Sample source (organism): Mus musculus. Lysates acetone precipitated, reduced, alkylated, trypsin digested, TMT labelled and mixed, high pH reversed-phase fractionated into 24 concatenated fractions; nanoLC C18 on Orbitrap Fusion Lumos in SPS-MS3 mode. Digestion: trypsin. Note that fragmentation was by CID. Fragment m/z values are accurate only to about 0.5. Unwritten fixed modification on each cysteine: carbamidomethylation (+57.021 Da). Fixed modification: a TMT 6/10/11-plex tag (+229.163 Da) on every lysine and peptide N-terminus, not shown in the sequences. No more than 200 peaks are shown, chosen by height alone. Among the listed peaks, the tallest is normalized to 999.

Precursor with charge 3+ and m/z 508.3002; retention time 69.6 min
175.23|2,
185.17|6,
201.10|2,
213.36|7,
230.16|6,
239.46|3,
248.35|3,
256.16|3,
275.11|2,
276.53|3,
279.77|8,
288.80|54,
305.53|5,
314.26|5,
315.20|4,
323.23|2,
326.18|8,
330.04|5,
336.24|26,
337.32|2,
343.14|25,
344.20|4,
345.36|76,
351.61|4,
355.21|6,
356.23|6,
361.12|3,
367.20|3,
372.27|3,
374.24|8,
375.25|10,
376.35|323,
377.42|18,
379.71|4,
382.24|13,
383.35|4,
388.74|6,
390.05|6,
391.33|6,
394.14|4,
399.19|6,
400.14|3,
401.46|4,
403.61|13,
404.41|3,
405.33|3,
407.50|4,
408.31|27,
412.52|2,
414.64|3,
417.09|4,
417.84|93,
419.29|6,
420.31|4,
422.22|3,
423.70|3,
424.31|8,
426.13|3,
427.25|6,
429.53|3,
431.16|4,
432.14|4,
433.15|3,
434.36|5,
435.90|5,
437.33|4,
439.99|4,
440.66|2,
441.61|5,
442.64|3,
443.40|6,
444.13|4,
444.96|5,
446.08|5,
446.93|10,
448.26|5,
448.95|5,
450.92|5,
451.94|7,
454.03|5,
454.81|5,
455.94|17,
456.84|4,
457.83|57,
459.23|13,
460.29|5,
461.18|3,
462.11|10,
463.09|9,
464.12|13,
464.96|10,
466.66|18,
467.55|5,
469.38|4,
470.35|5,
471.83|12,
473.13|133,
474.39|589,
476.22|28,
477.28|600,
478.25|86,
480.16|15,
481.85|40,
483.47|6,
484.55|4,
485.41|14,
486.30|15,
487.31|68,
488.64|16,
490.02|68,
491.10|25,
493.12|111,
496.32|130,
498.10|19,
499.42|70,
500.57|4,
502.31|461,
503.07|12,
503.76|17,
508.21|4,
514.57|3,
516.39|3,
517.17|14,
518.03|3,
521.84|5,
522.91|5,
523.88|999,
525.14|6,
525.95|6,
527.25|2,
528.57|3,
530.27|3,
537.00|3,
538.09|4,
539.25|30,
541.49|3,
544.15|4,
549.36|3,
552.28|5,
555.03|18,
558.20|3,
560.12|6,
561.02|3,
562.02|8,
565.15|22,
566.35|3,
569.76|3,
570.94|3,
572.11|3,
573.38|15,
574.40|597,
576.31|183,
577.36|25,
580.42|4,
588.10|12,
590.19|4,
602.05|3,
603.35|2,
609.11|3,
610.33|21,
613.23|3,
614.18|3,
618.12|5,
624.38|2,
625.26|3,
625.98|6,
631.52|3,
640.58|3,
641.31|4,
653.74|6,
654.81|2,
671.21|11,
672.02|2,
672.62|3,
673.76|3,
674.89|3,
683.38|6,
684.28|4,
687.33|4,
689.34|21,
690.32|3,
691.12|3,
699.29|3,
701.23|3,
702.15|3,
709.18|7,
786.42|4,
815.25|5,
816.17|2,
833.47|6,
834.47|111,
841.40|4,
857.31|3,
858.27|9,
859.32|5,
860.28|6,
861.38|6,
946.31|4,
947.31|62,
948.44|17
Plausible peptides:
* SAEPGYLVTK	very strong
Modified residues: only the fixed ones; Monoisotopic mass: 1521.8808 Da; Explained intensity: 71%; Bonds covered: 4 of 9; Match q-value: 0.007; Precursor neutral mass: 1521.879 Da
Identified fragments: y1 (376.35), y2 (477.28), y3 (576.31), y3 2+ (288.80), y4 (689.34), y4 2+ (345.36), b6 (834.47), b7 (947.31), b7 2+ (474.39), b8 2+ (523.88), b9 2+ (574.40), b6 2+ or y5-H2O 2+ (417.84), parent-H2O 3+ (502.31), y1 iso1 (377.42), y2 iso1 (478.25), y3 iso1 (577.36), y4 iso1 (690.32), b7 iso1 (948.44)